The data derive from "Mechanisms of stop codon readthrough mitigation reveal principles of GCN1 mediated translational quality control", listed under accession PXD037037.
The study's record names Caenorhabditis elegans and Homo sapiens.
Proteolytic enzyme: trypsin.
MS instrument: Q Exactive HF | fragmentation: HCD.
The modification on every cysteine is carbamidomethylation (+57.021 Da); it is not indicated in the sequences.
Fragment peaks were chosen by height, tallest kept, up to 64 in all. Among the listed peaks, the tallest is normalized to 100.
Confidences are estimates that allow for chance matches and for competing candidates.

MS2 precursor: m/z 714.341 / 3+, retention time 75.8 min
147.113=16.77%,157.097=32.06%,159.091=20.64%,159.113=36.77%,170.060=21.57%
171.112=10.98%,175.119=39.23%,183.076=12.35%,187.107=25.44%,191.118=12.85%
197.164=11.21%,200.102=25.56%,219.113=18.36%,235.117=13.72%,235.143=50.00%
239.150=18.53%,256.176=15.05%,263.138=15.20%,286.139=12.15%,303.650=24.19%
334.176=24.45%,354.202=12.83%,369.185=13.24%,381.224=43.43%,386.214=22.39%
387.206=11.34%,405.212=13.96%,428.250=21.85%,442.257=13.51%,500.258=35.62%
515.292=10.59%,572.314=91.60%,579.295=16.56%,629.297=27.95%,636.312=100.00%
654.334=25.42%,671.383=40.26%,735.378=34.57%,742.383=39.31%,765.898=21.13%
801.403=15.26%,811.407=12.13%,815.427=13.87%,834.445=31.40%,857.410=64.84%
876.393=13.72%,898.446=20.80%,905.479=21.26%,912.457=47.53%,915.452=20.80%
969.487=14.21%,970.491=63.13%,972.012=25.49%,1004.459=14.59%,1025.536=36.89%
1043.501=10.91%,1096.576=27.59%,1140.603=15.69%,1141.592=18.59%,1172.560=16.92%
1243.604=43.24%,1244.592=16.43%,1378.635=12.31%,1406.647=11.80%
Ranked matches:
- VRWPDFNQEAYVGGTM(ox)VR 90%
Mods: oxidation on M16; Molecular formula: C95H141N27O28S; Calculated mass: 2140.0160 Da; Organism: Homo sapiens
Peak annotations: 636.31 = y(6) | 572.31 = y(6)-CH4SO | 1243.60 = b(10) | 671.38 = y(7)-CH4SO | 175.12 = y(1) | 735.38 = y(7) | 834.45 = y(8)-CH4SO | 654.33 = b(5) | 334.18 = internal-AYV | 905.48 = y(9)-CH4SO | 898.45 = y(8) | 915.45 = b(7) | 159.09 = immonium W | 239.15 = b(2)-NH3 | 1172.56 = b(9) | 579.30 = y(5) | 801.40 = b(6) | 256.18 = b(2) | 969.49 = y(9) | 442.26 = b(3) | 1406.65 = b(11) | 1043.50 = b(8) | 515.29 = y(5)-CH4SO